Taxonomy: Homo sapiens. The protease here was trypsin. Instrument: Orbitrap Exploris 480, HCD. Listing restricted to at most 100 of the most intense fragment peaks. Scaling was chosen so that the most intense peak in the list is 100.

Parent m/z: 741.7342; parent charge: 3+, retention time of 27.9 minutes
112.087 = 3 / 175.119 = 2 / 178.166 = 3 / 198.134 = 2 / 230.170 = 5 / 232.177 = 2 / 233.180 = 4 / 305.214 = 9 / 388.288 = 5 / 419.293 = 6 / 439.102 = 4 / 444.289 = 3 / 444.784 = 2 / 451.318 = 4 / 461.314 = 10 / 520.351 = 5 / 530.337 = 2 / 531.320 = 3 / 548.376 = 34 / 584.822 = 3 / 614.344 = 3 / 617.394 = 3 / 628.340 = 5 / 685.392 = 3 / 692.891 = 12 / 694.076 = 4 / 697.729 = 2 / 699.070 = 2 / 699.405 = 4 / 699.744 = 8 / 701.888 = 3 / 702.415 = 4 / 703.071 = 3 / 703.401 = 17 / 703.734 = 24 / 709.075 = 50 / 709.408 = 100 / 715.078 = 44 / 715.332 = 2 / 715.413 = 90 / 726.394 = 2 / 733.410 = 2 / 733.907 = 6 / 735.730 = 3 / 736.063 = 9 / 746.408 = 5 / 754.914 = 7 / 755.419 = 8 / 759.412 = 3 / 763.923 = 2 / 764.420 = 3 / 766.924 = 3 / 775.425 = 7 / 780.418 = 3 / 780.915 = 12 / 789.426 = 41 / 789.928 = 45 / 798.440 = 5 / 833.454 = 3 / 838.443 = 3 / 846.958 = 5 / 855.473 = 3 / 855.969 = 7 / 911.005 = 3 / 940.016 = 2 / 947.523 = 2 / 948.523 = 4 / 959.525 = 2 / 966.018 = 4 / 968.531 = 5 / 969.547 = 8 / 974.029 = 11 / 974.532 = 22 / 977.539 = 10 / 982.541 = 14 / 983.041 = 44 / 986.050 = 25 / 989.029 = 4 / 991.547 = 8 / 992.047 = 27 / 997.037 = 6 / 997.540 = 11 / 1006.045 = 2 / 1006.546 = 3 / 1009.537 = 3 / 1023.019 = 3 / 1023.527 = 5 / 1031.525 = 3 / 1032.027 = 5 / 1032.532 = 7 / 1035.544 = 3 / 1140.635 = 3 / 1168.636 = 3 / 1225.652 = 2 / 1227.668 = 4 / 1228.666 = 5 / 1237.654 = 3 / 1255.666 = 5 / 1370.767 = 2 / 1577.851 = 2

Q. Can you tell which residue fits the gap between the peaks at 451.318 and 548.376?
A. The gap amounts to 97.058; the matching residue is proline (P) at residue mass 97.053.

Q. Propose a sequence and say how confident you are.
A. [TMTpro]-RSPGPGPSQSPRS[Phospho]PK[TMTpro]
Assignment confidence: near certain

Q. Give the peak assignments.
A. 112.087: imm. R-NH3, 305.214: intact tag, 451.318: y1, 461.314: b1, 520.351: a2, 530.337: b2-H2O, 531.320: b2-NH3, 548.376: y2, 584.822: b9^2, 628.340: b10^2, 685.392: b4-NH3, 702.415: b4, 709.075: precursor-H3PO4^3, 709.408: precursor-H3PO4^3+i, 735.730: precursor-H2O^3, 736.063: precursor-NH3^3, 746.408: b12-NH3^2, 754.914: b12^2, 755.419: b12^2+i, 789.426: b13-H3PO4^2, 789.928: b13-H3PO4^2+i, 968.531: y5, 1140.635: a9, 1168.636: b9, 1227.668: a10, 1228.666: a10+i, 1237.654: b10-H2O, 1255.666: b10, 1577.851: b13-H3PO4

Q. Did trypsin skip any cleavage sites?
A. Cleavage was missed after R1 and R12, for a total of 2.